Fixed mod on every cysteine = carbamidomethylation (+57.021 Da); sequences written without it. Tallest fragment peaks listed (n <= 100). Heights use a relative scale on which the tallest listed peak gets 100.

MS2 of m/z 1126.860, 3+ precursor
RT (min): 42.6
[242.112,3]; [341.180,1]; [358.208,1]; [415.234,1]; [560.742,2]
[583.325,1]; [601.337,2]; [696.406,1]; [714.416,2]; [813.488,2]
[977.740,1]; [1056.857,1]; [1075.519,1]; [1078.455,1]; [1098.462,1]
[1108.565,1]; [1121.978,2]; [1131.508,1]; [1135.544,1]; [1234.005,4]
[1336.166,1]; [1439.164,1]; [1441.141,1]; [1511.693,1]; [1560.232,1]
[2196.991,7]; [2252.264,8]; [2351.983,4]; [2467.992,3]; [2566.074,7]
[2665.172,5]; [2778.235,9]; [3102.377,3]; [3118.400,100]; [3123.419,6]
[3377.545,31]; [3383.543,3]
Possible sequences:
1) FLPGSVLVVDTNGADCEDTGLVWEDGDADRR [90%]
Elemental formula: C143H220N40O53S; Calculated mass: 3377.5470 Da; Share of listed intensity explained: 65%; Bond coverage: 9 of 30; Protein match: Glutamine synthetase (glnA3, A0A0H3CCN7); Location: 54-84; Neutral mass: 3377.558 Da
Peak labels: int PGS at 242.112 | int PGSV at 341.180 | b3 at 358.208 | b4 at 415.234 | b6-H2O at 583.325 | b6 at 601.337 | b7-H2O at 696.406 | b7 at 714.416 | b8 at 813.488 | y22(2+) at 1234.005 | y26(2+) at 1439.164 | y21 at 2351.983 | y23 at 2566.074 | y24 at 2665.172 | y25 at 2778.235 | y29 at 3118.400

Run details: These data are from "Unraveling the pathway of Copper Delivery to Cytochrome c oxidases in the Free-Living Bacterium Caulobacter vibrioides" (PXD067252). Origin (species): Caulobacter vibrioides NA1000. Sample conditions: strain: NA1000; material: whole cells. The proteins were cleaved with trypsin. MS/MS acquired on timsTOF Pro.